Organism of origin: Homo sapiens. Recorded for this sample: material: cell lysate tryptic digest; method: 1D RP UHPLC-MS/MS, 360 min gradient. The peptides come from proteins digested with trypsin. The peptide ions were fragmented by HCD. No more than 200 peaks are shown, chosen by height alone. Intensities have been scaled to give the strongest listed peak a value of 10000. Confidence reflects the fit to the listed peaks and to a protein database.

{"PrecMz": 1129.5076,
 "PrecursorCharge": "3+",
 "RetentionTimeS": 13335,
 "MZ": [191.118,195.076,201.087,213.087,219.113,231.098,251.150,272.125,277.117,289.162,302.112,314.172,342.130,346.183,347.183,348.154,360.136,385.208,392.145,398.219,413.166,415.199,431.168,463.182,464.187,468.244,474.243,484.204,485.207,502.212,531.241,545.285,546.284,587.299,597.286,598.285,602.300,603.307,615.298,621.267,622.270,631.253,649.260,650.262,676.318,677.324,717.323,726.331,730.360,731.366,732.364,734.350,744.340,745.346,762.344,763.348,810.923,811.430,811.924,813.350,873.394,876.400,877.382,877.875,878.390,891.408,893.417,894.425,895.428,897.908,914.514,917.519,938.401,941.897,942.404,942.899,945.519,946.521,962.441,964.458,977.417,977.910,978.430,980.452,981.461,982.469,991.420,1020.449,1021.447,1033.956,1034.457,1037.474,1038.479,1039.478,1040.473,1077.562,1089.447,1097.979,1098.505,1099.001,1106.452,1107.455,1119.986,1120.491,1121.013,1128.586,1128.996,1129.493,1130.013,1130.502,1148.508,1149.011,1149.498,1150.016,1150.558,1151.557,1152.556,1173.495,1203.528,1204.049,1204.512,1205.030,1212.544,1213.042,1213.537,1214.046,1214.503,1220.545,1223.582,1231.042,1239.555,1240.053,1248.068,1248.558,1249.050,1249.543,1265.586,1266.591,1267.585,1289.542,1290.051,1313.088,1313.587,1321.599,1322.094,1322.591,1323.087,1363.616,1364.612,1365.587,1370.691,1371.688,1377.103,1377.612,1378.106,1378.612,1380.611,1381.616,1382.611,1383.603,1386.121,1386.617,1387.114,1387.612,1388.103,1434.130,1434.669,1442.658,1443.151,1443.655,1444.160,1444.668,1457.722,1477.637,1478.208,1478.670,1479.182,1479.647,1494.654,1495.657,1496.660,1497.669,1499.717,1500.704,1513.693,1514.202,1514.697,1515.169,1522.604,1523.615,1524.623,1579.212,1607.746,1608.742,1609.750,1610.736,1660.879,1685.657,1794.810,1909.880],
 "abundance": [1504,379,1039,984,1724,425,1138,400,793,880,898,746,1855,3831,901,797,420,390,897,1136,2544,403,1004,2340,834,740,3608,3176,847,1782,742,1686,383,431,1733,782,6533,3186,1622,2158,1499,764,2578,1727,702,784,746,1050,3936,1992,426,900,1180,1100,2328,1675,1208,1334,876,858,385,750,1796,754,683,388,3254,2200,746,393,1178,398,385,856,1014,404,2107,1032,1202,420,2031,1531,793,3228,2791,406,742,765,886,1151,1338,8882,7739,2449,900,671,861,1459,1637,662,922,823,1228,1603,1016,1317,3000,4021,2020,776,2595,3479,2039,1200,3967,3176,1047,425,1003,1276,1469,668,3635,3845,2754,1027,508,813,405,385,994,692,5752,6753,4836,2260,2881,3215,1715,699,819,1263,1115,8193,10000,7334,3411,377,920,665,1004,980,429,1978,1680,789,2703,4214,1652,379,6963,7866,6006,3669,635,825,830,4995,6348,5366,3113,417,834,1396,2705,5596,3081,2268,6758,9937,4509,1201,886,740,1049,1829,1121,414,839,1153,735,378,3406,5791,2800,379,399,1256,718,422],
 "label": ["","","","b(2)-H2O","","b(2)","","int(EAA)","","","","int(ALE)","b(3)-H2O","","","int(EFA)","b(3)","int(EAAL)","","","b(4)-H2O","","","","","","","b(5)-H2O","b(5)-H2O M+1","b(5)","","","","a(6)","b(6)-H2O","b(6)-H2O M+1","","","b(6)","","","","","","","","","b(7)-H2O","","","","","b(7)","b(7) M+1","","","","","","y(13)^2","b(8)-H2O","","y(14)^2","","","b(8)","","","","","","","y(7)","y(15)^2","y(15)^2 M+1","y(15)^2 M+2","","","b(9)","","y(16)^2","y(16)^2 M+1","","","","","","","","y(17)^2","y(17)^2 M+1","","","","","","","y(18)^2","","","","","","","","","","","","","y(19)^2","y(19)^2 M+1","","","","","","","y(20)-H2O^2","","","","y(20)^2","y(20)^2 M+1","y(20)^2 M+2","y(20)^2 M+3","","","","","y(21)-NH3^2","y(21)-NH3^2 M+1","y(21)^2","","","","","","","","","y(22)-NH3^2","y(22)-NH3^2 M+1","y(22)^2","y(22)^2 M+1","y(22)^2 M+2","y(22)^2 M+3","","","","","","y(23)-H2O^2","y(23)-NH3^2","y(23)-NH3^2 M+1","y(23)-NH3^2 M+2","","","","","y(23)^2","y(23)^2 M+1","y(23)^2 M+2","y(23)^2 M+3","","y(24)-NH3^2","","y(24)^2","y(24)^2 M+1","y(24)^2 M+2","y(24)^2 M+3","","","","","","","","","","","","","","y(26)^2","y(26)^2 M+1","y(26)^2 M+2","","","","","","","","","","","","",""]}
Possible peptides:
* ETEAALEFAQTQLAEQGEESREC(cam)LTEMER picked at isotope +1 - 90%
Modified residues: carbamidomethylation on C23
Calculated mass: 3384.5086 Da
Source protein: Glucose-induced degradation protein 8 homolog (GID8, Q9NWU2)